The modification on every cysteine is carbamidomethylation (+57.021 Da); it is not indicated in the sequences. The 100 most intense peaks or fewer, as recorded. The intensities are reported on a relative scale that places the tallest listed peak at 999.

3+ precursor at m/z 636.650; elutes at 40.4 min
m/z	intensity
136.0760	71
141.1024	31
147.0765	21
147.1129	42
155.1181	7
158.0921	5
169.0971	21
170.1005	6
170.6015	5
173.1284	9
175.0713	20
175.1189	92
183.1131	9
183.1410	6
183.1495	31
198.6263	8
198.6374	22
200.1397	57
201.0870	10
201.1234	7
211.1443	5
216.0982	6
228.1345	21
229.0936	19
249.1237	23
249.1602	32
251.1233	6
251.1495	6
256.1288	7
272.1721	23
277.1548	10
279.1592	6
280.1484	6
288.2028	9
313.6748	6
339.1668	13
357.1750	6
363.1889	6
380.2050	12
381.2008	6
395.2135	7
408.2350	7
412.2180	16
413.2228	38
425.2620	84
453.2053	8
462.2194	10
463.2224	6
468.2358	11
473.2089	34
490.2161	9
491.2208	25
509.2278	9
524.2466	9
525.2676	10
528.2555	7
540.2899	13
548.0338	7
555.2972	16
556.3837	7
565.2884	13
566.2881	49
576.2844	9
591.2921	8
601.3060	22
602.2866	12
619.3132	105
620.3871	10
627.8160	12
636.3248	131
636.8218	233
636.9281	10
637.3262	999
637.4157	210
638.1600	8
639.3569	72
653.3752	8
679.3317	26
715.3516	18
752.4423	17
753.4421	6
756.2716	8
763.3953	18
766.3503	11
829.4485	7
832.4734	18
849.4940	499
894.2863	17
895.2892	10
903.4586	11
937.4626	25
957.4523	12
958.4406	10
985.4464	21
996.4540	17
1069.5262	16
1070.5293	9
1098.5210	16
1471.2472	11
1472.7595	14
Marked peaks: {"175.12": "y1 +R", "288.20": "y2 +L", "425.26": "y3 +H", "540.29": "y4 +D", "639.36": "y5 +V", "752.44": "y6 +I", "849.49": "y7 +P", "175.07": "b2 +SS", "158.09": "y1-NH3", "408.24": "y3-NH3", "832.47": "y7-NH3", "147.08": "a2", "183.15": "internal-IP-CO", "200.14": "internal-NI-CO", "211.14": "internal-IP", "228.13": "internal-NI", "229.09": "internal-NN", "251.15": "internal-HL", "753.44": "y6 M+1"}
Top hit: SSSNNNNNNIPIVDHLR, 99%
PTMs: none; Monoisotopic mass: 1906.9246 Da; Explained intensity: 27%; Cleavages seen: 8 of 16; From protein: ATP-binding cassette sub-family A member 1 (A0A5K4FBX6); Protein positions: 220-236; Neutral mass: 1906.928 Da; Order taken from the database: S3-I10

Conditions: organism=Schistosoma mansoni. Protein cleavage by trypsin.